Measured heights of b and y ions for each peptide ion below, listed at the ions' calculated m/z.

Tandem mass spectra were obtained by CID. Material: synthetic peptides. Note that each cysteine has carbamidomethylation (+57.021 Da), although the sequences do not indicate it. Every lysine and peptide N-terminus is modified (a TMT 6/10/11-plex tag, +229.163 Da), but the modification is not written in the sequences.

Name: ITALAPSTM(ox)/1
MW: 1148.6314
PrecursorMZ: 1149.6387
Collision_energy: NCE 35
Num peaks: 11
343.254 2 b1
444.302 6 b2
451.186 4 y4
515.339 18 b3
522.223 1 y5
628.423 39 b4
699.460 100 b5
796.513 2 b6
807.392 2 y8
883.545 5 b7
984.593 41 b8

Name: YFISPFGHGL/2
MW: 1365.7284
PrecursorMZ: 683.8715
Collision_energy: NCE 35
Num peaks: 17
326.182 11 y3
383.204 6 y4
393.234 5 b1
487.758 2 y9++
530.272 3 y5
540.302 11 b2
589.813 92 b8++
618.324 96 b9++
627.325 100 y6
653.386 33 b3
714.357 9 y7
740.418 42 b4
827.441 2 y8
837.471 2 b5
974.509 5 y9
984.539 29 b6
1041.561 63 b7

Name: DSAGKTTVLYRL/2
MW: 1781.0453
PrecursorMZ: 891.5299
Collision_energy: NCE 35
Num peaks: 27
345.197 6 b1
432.229 2 b2
451.266 3 y3
503.266 2 b3
560.288 6 b4
564.350 5 y4
609.858 7 b8++
611.890 1 y8++
640.400 5 y9++
663.419 27 y5
666.400 11 b9++
675.919 2 y10++
719.435 100 y11++
747.932 7 b10++
764.466 4 y6
825.983 22 b11++
865.514 6 y7
917.546 4 b5
1018.593 2 b6
1119.641 2 b7
1218.709 5 b8
1222.772 1 y8
1279.794 6 y9
1331.793 4 b9
1350.831 3 y10
1437.863 10 y11
1494.857 3 b10

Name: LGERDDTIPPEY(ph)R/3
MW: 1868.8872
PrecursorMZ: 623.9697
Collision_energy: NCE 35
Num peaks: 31
322.626 1 y4++
343.254 3 b1
371.152 7 y5++
400.276 1 b2
400.727 13 b5++
418.149 20 y2
427.694 1 y6++
458.240 56 b6++
478.218 2 y7++
508.764 17 b7++
529.318 16 b3
535.731 2 y8++
547.191 3 y3
565.306 100 b8++
613.833 8 b9++
644.244 6 y4
662.359 5 b10++
671.295 4 y10++
685.419 2 b4
726.880 35 b11++
735.817 2 y11++
741.297 74 y5
764.327 2 y12++
800.446 2 b5
848.395 4 b12++
854.381 8 y6
915.473 2 b6
955.428 13 y7
1016.521 2 b7
1070.455 2 y8
1129.605 3 b8

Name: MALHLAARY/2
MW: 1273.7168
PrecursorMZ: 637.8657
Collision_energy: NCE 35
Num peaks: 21
338.182 2 y2
341.699 18 b4++
361.211 14 b1
365.703 2 y6++
398.241 15 b5++
409.219 4 y3
422.245 1 y7++
432.248 14 b2
433.760 22 b6++
469.278 15 b7++
480.257 12 y4
545.332 19 b3
547.329 100 b8++
593.341 10 y5
682.391 16 b4
730.399 16 y6
795.475 10 b5
843.484 18 y7
866.512 8 b6
914.521 20 y8
937.549 5 b7

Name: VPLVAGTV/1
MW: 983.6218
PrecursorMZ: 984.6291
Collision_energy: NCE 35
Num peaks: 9
329.239 34 b1
426.291 4 b2
446.261 3 y5
539.375 38 b3
638.444 100 b4
656.398 89 y7
709.481 61 b5
766.502 27 b6
867.550 40 b7

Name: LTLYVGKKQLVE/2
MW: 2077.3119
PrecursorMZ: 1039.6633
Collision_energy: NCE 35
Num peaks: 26
343.254 7 b1
444.302 9 b2
557.386 16 b3
617.402 2 b7++
630.408 6 y7++
679.942 7 y8++
720.449 35 b4
761.474 7 y9++
796.031 21 b8++
818.016 6 y10++
819.518 16 b5
845.529 15 y5
860.060 82 b9++
868.540 17 y11++
876.539 8 b6
916.602 58 b10++
966.137 100 b11++
1202.787 5 y6
1233.797 13 b7
1259.809 32 y7
1358.877 23 y8
1521.940 11 y9
1591.055 3 b8
1635.025 6 y10
1736.072 9 y11
1832.198 1 b10

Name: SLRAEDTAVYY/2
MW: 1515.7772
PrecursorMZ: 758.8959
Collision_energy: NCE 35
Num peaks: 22
317.202 1 b1
345.145 12 y2
393.737 4 b5++
430.286 2 b2
444.213 1 y3
451.251 38 b6++
501.775 7 b7++
515.250 5 y4
537.293 32 b8++
586.387 5 b3
586.827 100 b9++
616.298 2 y5
657.424 2 b4
668.359 77 b10++
731.325 2 y6
786.467 3 b5
901.494 11 b6
1002.542 2 b7
1073.579 13 b8
1172.647 34 b9
1200.589 2 y10
1335.711 2 b10

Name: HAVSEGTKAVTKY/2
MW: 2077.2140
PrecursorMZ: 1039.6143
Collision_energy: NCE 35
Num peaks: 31
367.229 11 b1
438.266 17 b2
537.335 26 b3
539.339 10 y2
584.379 4 y6++
624.367 9 b4
634.872 2 b8++
640.387 22 y3
663.413 7 y8++
670.390 4 b9++
719.925 6 b10++
727.935 6 y9++
739.455 15 y4
753.409 26 b5
770.448 3 b11++
771.451 10 y10++
810.492 21 y5
820.985 15 y11++
856.503 38 y12++
911.478 7 b7
949.077 100 b12++
1167.750 13 y6
1268.736 15 b8
1325.819 43 y8
1339.773 18 b9
1438.842 25 b10
1454.862 12 y9
1539.890 7 b11
1541.894 35 y10
1640.962 18 y11
1712.000 14 y12